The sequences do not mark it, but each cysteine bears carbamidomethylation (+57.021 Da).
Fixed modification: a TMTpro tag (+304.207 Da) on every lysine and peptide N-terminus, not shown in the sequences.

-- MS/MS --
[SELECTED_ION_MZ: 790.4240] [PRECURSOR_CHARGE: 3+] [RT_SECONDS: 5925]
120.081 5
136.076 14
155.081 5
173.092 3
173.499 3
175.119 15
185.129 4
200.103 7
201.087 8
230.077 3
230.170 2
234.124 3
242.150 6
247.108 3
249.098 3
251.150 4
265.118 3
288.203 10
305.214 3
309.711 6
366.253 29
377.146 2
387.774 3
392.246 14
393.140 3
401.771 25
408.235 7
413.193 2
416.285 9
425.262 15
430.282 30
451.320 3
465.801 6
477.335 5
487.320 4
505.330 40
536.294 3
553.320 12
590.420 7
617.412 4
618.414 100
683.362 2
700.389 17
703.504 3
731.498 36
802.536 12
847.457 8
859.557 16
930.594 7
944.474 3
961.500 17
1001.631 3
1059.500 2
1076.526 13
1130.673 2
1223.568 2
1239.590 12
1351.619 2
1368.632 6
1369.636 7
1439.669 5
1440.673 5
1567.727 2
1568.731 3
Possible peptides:
#1 SLLLAGAAEYDNFFQHLR	confident
PTMs: only the fixed ones
Chemical formula: C103[13C]7H166N26[15N]2O30
Monoisotopic mass: 2368.2500 Da
Precursor mass error: +0.1 ppm
Cleavages seen: 17 of 17
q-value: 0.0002
Source protein: Cytoplasmic linker associated protein 1 (Clasp1, F1LNQ9)
Organism: Rattus norvegicus
Ion assignments:
immonium F 120.081
immonium Y 136.076
int AE-28 173.092
y1 175.119
int LA 185.129
int AGA 200.103
int AE 201.087
int DN 230.077
int LAG 242.150
int HL 251.150
y2 288.203
tag ion 305.214
int DNF 377.146
b1 392.246
int YDN 393.140
y3-17 408.235
int FQH 413.193
y3 425.262
a2 477.335
b2-18 487.320
b2 505.330
y4-17 536.294
y4 553.320
a3 590.420
b3 618.414
y5-17 683.362
y5 700.389
a4 703.504
b4 731.498
b5 802.536
y6 847.457
b6 859.557
b7 930.594
y7-17 944.474
y7 961.500
b8 1001.631
y8-17 1059.500
y8 1076.526
b9 1130.673
y9 1239.590
y10 1368.632
y10 iso1 1369.636
y11 1439.669
y11 iso1 1440.673
y13 1567.727
y13 iso1 1568.731

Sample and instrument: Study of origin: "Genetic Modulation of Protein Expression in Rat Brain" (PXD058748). The sample originates from Rattus norvegicus. Sample details: material: whole brain. Digest: trypsin. Instrument: Orbitrap Fusion; fragmentation: HCD.